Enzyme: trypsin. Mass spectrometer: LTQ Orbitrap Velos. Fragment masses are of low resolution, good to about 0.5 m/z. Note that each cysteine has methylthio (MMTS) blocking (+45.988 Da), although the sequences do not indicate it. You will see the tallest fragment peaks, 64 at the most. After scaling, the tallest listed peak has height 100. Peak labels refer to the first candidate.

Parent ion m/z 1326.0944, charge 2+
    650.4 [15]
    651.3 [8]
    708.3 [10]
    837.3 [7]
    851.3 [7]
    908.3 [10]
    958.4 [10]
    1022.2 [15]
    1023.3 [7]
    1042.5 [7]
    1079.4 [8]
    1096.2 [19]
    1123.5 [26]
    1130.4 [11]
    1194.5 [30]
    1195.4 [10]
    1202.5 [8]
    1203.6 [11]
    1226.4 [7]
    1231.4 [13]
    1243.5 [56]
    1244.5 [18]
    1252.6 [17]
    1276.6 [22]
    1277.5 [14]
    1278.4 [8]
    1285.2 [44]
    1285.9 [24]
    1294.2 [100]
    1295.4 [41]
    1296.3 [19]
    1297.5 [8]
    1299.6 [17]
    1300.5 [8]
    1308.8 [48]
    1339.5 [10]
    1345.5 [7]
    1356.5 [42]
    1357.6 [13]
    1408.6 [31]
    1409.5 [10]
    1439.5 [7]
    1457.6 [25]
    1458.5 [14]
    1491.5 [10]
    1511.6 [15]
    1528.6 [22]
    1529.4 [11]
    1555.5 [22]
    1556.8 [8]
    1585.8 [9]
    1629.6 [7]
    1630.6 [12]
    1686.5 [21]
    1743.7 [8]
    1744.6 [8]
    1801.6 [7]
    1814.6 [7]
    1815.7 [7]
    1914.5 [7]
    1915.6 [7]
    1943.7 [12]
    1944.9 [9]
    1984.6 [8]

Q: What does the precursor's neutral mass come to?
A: Evaluating 2 × (m/z − 1.00728) gives 2650.174 Da.

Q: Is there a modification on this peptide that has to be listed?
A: Yes, the following: oxidation on M22.

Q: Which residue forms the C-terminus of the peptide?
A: Lysine, written K.

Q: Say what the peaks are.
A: 708.3 y6+, 837.3 y7+ +E, 908.3 y8+ +A, 1022.2 y9+ +N, 1123.5 y10+ +T, 1194.5 y11+ +A, 1295.4 y12+ +T, 1408.6 y13+ +L, 1555.5 y14+ +F, 1686.5 y15+ +M, 1914.5 y17+ +NN, 851.3 b8+, 1096.2 b10+ +NM, 1243.5 b11+ +F, 1356.5 b12+ +L, 1457.6 b13+ +T, 1528.6 b14+ +A, 1629.6 b15+ +T, 1743.7 b16+ +N, 1814.6 b17+ +A, 1943.7 b18+ +E, 1984.6 y18-NH3+, 1079.4 b10-NH3+, 1226.4 b11-NH3+, 1339.5 b12-NH3+, 1439.5 b13-H2O+, 1511.6 b14-NH3+, 1023.3 y9+ isotope, 1195.4 y11+ isotope, 1244.5 b11+ isotope, 1296.3 y12+ isotope, 1357.6 b12+ isotope, 1409.5 y13+ isotope, 1458.5 b13+ isotope, 1529.4 b14+ isotope, 1744.6 b16+ isotope, 1815.7 b17+ isotope, 1915.6 y17+ isotope, 1944.9 b18+ isotope

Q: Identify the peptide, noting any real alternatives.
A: GHLDNISNNMFLTATNAENGEM(+15.99)NK
Match confidence: 99%